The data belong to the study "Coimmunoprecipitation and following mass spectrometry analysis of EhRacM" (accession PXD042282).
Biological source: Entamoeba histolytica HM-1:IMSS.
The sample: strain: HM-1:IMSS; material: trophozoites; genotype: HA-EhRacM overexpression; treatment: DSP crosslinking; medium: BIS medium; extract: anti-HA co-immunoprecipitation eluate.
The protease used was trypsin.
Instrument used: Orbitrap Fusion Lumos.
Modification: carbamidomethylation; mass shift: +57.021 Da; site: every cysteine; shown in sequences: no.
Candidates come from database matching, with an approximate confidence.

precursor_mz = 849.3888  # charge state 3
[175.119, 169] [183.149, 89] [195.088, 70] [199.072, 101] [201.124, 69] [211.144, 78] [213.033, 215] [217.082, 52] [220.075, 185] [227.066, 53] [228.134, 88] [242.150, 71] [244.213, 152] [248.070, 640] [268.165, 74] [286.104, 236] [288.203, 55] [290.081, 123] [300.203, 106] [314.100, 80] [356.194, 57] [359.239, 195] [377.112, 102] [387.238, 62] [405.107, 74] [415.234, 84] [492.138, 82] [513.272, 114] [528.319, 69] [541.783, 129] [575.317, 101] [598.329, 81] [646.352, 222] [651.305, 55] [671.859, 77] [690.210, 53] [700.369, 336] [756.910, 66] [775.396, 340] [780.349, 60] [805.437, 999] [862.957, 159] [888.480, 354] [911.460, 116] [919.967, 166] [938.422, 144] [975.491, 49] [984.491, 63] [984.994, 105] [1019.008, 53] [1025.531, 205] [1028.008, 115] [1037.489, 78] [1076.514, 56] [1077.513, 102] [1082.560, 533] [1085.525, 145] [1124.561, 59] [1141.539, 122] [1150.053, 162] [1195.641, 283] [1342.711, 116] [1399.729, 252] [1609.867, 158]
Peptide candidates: {"SCEDSENDPLGFLGHIEATDAIR": "high"}
Modified residues: only the fixed ones
Molecular formula: C106H164N30O41S
Calculated mass: 2545.1391 Da
Error: +2.1 ppm
Explained intensity: 83%
Fragment matches:
[175.119, 169][y1] [183.149, 89][int. PL-CO] [195.088, 70][int. GH] [199.072, 101][int. SE-H2O] [201.124, 69][unassigned] [211.144, 78][int. PL] [213.033, 215][unassigned] [217.082, 52][int. SE] [220.075, 185][a2] [227.066, 53][unassigned] [228.134, 88][unassigned] [242.150, 71][unassigned] [244.213, 152][unassigned] [248.070, 640][b2] [268.165, 74][int. PLG] [286.104, 236][unassigned] [288.203, 55][y2] [290.081, 123][int. CE] [300.203, 106][unassigned] [314.100, 80][unassigned] [356.194, 57][unassigned] [359.239, 195][y3] [377.112, 102][b3] [387.238, 62][unassigned] [405.107, 74][int. CED] [415.234, 84][int. PLGF] [492.138, 82][b4] [513.272, 114][y9++] [528.319, 69][int. PLGFL] [541.783, 129][y10++] [575.317, 101][y5] [598.329, 81][y11++] [646.352, 222][y6] [651.305, 55][unassigned] [671.859, 77][y12++] [690.210, 53][b6-H2O] [700.369, 336][y13++] [756.910, 66][y14++] [775.396, 340][y7] [780.349, 60][unassigned] [805.437, 999][y15++] [862.957, 159][y16++] [888.480, 354][y8] [911.460, 116][y17-NH3++] [919.967, 166][y17++] [938.422, 144][unassigned] [975.491, 49][y18-H2O++] [984.491, 63][y18++] [984.994, 105][y18++ M+1] [1019.008, 53][y19-H2O++] [1025.531, 205][y9] [1028.008, 115][y19++] [1037.489, 78][unassigned] [1076.514, 56][y20-H2O++] [1077.513, 102][unassigned] [1082.560, 533][y10] [1085.525, 145][y20++] [1124.561, 59][unassigned] [1141.539, 122][y21-NH3++] [1150.053, 162][y21++] [1195.641, 283][y11] [1342.711, 116][y12] [1399.729, 252][y13] [1609.867, 158][y15]